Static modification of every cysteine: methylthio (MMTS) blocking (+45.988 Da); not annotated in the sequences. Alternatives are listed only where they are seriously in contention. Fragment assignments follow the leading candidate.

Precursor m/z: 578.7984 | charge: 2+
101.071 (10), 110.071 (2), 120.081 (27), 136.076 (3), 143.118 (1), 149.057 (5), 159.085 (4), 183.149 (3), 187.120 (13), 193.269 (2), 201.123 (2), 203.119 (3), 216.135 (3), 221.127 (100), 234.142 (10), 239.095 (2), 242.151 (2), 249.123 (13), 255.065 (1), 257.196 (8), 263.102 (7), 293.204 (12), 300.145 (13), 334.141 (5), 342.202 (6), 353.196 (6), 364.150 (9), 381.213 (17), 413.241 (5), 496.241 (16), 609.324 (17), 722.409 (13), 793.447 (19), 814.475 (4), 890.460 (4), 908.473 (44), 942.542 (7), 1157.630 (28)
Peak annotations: 234.14 -> y2, 381.21 -> y3, 496.24 -> y4, 609.32 -> y5, 722.41 -> y6, 793.45 -> y7, 908.47 -> y8, 249.12 -> b2, 364.15 -> b3, 216.14 -> y2-H2O, 353.20 -> y6-NH3 2+, 890.46 -> y8-H2O, 221.13 -> a2, 263.10 -> int FD, 334.14 -> int FDA, 342.20 -> int LLD, 413.24 -> int DALL, 120.08 -> Imm-F
Top hit: TFDALLDFSK (confidence 0.99)
Mods: none | Chemical formula: C54H81N11O17 | Backbone bonds with an ion: 7 of 9 | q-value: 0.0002 | Order taken from the database: T1-F2, S9-K10

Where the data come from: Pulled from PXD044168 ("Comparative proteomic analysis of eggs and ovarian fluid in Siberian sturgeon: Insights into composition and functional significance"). Species sampled: Acipenser baerii. Digestion of the proteins employed trypsin. The measurements were made on Orbitrap Exploris 480.